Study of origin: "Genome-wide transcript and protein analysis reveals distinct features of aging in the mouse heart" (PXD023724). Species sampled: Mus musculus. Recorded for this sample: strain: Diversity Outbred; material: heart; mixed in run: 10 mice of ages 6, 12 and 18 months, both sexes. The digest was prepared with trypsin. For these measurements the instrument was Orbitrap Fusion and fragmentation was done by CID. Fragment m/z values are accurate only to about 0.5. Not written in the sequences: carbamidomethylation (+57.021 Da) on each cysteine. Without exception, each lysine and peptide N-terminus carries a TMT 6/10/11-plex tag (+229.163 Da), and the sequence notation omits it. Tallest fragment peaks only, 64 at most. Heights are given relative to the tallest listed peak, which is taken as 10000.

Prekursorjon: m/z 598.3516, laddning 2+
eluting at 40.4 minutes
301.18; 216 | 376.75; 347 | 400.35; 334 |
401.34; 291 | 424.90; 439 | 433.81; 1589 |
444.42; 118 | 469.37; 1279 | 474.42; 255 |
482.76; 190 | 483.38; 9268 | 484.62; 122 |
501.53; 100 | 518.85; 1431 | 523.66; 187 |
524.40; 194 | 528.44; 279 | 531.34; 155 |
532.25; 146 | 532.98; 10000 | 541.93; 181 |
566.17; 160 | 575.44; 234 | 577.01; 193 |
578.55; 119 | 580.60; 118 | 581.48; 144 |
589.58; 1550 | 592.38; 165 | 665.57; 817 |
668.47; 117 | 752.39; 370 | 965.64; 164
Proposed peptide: AVQHSNVVI (confidence 99%)
Chemical formula: C50[13C]4H91N14[15N]O15
Calculated mass: 1194.6924 Da
Matched intensity: 81%
Bonds covered: 8 of 8
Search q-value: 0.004
Protein: NADH dehydrogenase [ubiquinone] 1 alpha subcomplex subunit 9, mitochondrial (Ndufa9, Q9DC69)
Observed mass: 1194.689 Da
Cleavage: one end was not made by the enzyme
Residues whose order the peaks leave open: none
Marked peaks:
ion	m/z
b1+	301.18
b5++	376.75
b2+	400.35
b6-H2O++	424.90
b6++	433.81
b7++	483.38
b3+	528.44
b8++	532.98
precursor-H2O++	589.58
b4+	665.57
b5+	752.39
b7+	965.64